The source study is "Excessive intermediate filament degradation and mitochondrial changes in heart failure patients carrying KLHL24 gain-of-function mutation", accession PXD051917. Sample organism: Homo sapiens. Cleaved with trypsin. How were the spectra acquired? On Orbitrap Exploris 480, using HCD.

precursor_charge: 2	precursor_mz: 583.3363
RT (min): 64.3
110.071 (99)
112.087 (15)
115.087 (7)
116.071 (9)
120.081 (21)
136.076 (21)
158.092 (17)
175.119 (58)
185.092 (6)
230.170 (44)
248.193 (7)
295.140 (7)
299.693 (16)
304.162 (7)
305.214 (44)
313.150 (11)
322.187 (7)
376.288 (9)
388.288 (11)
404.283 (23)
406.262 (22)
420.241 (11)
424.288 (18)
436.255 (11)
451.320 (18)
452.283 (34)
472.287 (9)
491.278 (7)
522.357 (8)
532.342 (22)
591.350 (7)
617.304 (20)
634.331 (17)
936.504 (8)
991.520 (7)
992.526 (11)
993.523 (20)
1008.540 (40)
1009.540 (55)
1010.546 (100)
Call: (+304.21)-VQPSQFR, probable
Modified residues: a TMTpro tag on the N-terminus | Calculated mass: 1164.6576 Da | Error: +0.4 ppm | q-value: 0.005 | Protein match: Ferry endosomal RAB5 effector complex subunit 3 (FERRY3, Q9NQ89) | Position in protein: 248-254 | Neutral mass: 1164.658 Da
Fragment assignments:
110.071 (99) (unknown)
112.087 (15) (immonium R-17)
115.087 (7) (unknown)
116.071 (9) (unknown)
120.081 (21) (immonium F)
136.076 (21) (unknown)
158.092 (17) (y1-17)
175.119 (58) (y1)
185.092 (6) (unknown)
230.170 (44) (unknown)
248.193 (7) (unknown)
295.140 (7) (int. QPS-18)
299.693 (16) (unknown)
304.162 (7) (unknown)
305.214 (44) (tag ion)
313.150 (11) (int. QPS)
322.187 (7) (y2)
376.288 (9) (a1)
388.288 (11) (unknown)
404.283 (23) (b1)
406.262 (22) (unknown)
420.241 (11) (unknown)
424.288 (18) (unknown)
436.255 (11) (unknown)
451.320 (18) (unknown)
452.283 (34) (unknown)
472.287 (9) (unknown)
491.278 (7) (unknown)
522.357 (8) (unknown)
532.342 (22) (b2)
591.350 (7) (unknown)
617.304 (20) (y5-17)
634.331 (17) (y5)
936.504 (8) (unknown)
991.520 (7) (unknown)
992.526 (11) (unknown)
993.523 (20) (unknown)
1008.540 (40) (unknown)
1009.540 (55) (unknown)
1010.546 (100) (unknown)